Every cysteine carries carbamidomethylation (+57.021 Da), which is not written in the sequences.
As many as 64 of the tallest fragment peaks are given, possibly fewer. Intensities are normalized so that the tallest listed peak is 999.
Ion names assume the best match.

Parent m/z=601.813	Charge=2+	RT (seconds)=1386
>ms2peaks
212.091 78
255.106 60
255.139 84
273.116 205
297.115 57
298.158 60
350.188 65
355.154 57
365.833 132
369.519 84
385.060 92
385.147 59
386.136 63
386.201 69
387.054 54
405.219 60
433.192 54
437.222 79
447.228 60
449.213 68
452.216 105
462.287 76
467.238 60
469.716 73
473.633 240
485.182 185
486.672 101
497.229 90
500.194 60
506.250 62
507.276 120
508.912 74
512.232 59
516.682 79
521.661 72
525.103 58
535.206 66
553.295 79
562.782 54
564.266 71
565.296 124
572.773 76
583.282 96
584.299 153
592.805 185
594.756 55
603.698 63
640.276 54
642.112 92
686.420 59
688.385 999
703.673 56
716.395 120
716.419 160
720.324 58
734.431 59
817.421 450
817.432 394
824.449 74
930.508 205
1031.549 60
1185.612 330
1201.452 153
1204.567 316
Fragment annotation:
y4	462.287
y6	688.385
y7	817.432
y8	930.508
y9	1031.549
b3	273.116
b4	386.201
y9-H2O^2	507.276
b3-H2O	255.106
b5-H2O	497.229
prec-H2O^2	592.805
Peptide: GNTIEPQ[Deamidated]TITK
Posterior probability: 0.95
Not ruled out: none
Molecular formula: C51H87N13O20
Share of listed intensity explained: 32%
Cleavages seen: 5 of 10
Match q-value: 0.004
From protein: Isoleucine--tRNA ligase (ileS, Q9AAA5)
Protein's organism: Caulobacter vibrioides

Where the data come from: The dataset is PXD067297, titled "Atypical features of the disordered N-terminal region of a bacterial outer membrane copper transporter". Species of origin: Caulobacter vibrioides NA1000. Conditions of this sample: strain: NA1000; medium: PYE. Cleaved with trypsin. Spectrometer: timsTOF Pro.